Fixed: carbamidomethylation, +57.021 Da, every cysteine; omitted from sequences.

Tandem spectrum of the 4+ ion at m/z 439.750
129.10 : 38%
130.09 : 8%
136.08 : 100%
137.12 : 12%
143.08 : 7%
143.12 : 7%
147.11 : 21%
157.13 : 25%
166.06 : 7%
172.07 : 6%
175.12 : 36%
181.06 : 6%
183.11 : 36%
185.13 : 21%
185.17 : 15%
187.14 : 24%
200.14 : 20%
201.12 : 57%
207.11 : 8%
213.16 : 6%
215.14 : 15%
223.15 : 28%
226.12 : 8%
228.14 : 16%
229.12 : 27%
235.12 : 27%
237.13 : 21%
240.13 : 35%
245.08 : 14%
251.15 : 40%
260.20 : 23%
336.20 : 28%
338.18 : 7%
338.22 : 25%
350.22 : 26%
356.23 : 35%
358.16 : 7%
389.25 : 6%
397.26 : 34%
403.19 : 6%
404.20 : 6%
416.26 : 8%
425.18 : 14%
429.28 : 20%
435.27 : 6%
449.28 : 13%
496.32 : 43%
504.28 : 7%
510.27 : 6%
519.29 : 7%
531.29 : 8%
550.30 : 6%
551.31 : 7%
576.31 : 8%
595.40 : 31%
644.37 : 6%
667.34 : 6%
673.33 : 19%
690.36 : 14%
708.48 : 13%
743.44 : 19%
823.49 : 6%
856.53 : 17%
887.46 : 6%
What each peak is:
147.11  y1 +K
260.20  y2 +I
397.26  y3 +H
496.32  y4 +V
595.40  y5 +V
708.48  y6 +L
823.49  y7 +D
356.23  b3 +KNI
519.29  b4 +Y
576.31  b5 +G
690.36  b6 +N
129.10  y1-H2O
130.09  y1-NH3
226.12  b2-NH3
338.22  b3-H2O
673.33  b6-NH3
336.20  VVH internal
350.22  VHI internal
358.16  IED internal
449.28  LVVH internal
136.08  immonium Y
Proposed peptide: KNIYGNIEDLVVHIK isolated at M+1, 0.90
Source protein: Alkyldihydroxyacetonephosphate synthase, peroxisomal (AGPS, O00116) | Position in protein: 323-337 | Organism: Homo sapiens | Order taken from the database: K1-I3, I7-E8

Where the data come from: Sample from Homo sapiens. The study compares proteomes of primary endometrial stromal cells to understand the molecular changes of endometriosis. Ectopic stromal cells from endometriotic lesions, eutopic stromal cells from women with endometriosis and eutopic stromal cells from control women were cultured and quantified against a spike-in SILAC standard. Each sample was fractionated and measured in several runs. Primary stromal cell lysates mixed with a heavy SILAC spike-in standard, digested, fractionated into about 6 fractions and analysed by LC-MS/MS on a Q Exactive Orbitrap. Sample conditions: material: eutopic endometrial stromal cells; method: SILAC spike-in standard, Q Exactive LC-MS/MS. The protease used was trypsin. Fragmentation: HCD.